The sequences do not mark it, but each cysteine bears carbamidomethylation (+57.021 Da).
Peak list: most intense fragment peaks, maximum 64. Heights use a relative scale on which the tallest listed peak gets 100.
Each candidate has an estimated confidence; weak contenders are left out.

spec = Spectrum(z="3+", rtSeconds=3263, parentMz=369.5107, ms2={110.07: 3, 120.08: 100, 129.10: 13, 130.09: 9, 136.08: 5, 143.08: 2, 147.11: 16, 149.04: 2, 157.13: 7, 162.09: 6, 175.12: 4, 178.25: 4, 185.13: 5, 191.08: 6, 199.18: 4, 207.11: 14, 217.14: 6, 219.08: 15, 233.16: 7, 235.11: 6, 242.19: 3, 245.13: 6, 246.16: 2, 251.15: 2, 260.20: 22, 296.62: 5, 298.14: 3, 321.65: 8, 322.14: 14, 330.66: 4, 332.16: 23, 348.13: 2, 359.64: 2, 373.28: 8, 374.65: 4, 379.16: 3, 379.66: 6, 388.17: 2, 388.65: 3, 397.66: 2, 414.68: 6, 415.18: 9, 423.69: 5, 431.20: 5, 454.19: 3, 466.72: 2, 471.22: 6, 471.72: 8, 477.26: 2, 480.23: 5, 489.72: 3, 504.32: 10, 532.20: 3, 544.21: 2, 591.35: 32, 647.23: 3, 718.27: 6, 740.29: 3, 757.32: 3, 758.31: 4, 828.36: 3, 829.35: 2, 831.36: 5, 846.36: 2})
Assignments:
ion	m/z
imm(F)	120.08
y1-18	129.10
y1-17	130.09
imm(Y)	136.08
y1	147.11
int LA-28	157.13
int LA	185.13
a2	233.16
y6-18(2+)	379.16
y6-17(2+)	379.66
y6(2+)	388.17
y7-18(2+)	414.68
y7-17(2+)	415.18
y7(2+)	423.69
y8-18(2+)	471.22
y8-17(2+)	471.72
y8(2+)	480.23
y6-18	757.32
y6-17	758.31
y7-18	828.36
y7-17	829.35
y7	846.36
Best candidate: FLADYQLAK, carrying a calcium ion in place of two protons (+37.947 Da) at an undetermined site
Reliability: strong, 85%
Lower-ranked matches: FLADYQALK plus a calcium ion in place of two protons (+37.947 Da), site not determined - very weak, 5%

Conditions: Sample: Moorella thermoacetica ATCC 39073. The digesting enzyme was trypsin. Instrument: Orbitrap Fusion Lumos, HCD.